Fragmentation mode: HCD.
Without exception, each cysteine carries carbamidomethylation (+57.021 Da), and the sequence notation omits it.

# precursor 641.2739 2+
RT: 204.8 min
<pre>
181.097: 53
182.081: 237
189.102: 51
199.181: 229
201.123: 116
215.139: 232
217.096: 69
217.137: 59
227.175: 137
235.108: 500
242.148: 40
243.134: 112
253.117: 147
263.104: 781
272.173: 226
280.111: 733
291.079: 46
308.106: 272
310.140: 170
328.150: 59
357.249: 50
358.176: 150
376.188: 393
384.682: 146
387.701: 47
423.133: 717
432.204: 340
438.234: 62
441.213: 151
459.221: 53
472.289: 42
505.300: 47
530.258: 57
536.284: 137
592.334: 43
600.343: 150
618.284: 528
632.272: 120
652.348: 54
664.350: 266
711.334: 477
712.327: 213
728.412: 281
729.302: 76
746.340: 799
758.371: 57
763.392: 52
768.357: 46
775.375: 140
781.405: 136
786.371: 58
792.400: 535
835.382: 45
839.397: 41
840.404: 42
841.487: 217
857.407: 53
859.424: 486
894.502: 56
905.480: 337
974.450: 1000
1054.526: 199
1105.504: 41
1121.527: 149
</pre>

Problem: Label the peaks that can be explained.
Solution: y7 (974.450), y5 (746.340), FD internal (263.104), a2 (280.111), b3 (423.133), y4 (618.284), FD-CO internal (235.108), y6 (859.424), FDI internal (376.188), y3 (432.204), b2 (308.106), y2 (272.173), y8 (1121.527), precursor-H2O++ (632.272), IQ internal (242.148)

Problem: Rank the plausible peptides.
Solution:
1. CFDIQWCPR	fairly confident, 90%

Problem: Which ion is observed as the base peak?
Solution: m/z: 974.450 | Ion: y7 | Description: the last 7 residues (DIQWCPR), charge 1+